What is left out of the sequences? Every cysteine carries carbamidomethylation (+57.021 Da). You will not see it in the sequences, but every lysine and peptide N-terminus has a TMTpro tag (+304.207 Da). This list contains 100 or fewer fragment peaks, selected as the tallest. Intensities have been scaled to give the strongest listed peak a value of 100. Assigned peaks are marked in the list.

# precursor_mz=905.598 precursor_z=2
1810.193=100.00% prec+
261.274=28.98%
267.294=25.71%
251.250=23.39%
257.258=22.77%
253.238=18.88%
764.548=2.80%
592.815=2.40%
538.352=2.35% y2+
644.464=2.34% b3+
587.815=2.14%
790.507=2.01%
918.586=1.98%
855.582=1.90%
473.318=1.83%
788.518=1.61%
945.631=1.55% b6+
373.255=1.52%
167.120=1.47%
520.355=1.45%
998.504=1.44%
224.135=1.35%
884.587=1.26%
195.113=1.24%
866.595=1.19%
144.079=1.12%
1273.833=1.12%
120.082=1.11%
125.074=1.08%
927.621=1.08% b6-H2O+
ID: LLLSTLTLLSK (prob. 90%)
Explained intensity: 41% | Measured neutral mass: 1809.181 Da | Residues whose order the peaks leave open: L1-L3, S4-L6, T7-L9, S10-K11

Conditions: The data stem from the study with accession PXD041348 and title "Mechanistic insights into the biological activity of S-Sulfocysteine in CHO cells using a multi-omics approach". Taxon: Cricetulus griseus. The sample: run type: fraction series; strain: CHO-K1 GS; material: cells; extract: tryptic peptides, high pH reversed-phase fraction; fraction: fraction 4. The protease used was trypsin. The instrument used was timsTOF Pro.